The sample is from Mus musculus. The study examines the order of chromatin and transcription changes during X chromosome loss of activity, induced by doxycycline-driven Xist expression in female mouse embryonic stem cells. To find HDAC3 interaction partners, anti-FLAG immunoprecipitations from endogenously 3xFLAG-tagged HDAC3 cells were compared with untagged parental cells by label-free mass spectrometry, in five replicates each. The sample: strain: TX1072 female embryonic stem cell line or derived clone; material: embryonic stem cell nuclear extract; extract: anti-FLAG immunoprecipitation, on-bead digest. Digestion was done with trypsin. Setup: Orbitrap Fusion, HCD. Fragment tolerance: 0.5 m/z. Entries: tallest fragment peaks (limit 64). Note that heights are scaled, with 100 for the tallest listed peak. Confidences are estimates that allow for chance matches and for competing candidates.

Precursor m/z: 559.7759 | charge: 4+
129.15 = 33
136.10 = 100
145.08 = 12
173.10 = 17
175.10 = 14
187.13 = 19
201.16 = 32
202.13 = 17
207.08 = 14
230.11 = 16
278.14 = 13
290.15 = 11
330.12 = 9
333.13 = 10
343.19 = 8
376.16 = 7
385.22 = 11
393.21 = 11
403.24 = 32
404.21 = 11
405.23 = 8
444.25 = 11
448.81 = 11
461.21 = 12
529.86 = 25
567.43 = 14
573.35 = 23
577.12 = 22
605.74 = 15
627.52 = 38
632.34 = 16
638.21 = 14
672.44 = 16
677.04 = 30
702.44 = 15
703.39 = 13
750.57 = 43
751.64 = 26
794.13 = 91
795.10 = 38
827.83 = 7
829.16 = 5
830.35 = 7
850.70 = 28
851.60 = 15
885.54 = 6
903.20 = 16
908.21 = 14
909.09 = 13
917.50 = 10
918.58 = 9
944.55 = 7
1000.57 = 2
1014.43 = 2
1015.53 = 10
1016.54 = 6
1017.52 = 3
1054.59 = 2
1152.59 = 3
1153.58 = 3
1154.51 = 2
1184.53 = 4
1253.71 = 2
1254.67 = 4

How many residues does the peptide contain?
The peptide is 20 residues long.

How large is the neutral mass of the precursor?
Evaluating 4 × (m/z − 1.00728) gives 2235.074 Da.

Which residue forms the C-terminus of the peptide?
That is arginine (R).

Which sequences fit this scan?
GSYNDLSFVTHANKEGIPMR (99%)

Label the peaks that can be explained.
136.10	Y immonium
794.13	y(14)^2
750.57	y(13)^2
627.52	y(11)^2
403.24	y(3)
677.04	y(12)^2
850.70	y(15)^2
529.86	y(14)^3
573.35	y(5)
577.12	y(10)^2
632.34	b(6)-H2O
605.74	y(16)^3
702.44	y(6)
567.43	y(15)^3
908.21	y(16)^2
175.10	y(1)
145.08	b(2)
290.15	b(3)-H2O
385.22	y(3)-H2O or y(10)^3
1015.53	y(9)
917.50	b(17)^2
944.55	y(8)
830.35	y(7)
1016.54	y(9) isotope
1152.59	y(10)
1153.58	y(10) isotope
1253.71	y(11)

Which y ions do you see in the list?
y1, y3, y5, y6, y7, y8, y9, y10, y11, y12, y13, y14, y15 and y16.

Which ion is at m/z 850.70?
The ion observed at m/z 850.70 is y(15)^2. It represents the last 15 residues (LSFVTHANKEGIPMR), charge 2+.